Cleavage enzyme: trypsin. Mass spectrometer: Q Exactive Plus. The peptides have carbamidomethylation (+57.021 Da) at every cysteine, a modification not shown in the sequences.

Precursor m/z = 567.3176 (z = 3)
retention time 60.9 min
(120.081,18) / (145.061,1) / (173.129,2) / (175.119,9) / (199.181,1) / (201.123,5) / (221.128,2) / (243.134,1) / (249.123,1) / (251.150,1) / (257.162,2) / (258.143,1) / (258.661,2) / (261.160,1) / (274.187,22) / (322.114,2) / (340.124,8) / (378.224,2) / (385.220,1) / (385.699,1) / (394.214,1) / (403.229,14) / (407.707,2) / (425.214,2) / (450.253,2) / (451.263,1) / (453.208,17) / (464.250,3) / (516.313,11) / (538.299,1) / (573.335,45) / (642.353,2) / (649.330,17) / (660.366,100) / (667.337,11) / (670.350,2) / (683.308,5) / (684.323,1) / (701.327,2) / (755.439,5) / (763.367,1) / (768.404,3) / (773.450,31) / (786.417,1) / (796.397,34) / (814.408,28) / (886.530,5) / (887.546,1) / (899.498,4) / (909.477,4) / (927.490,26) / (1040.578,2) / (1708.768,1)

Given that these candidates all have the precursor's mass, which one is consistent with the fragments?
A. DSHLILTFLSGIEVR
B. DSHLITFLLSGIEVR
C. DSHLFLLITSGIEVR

DSHLITFLLSGIEVR, candidate B. Matching the b and y ions to the spectrum gives 13 for A, 17 for B and 10 for C.

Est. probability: 0.99
Fragment ions:
imm F: 120.081
internal-SG: 145.061
internal-LS-28: 173.129
y1: 175.119
internal-LS: 201.123
internal-TF-28: 221.128
internal-IE: 243.134
internal-TF: 249.123
internal-HL: 251.150
y2-17: 257.162
internal-LSG: 258.143
y4^2: 258.661
internal-FL: 261.160
y2: 274.187
b3-18: 322.114
b3: 340.124
y7-18^2: 378.224
y3-18: 385.220
y3: 403.229
b7^2: 407.707
a4: 425.214
internal-SHLI: 451.263
b4: 453.208
b8^2: 464.250
y4: 516.313
y5: 573.335
y6-18: 642.353
b6-18: 649.330
y6: 660.366
b6: 667.337
y7-18: 755.439
y7: 773.450
a7: 786.417
b7-18: 796.397
b7: 814.408
y8: 886.530
a8: 899.498
b8-18: 909.477
b8: 927.490
b9: 1040.578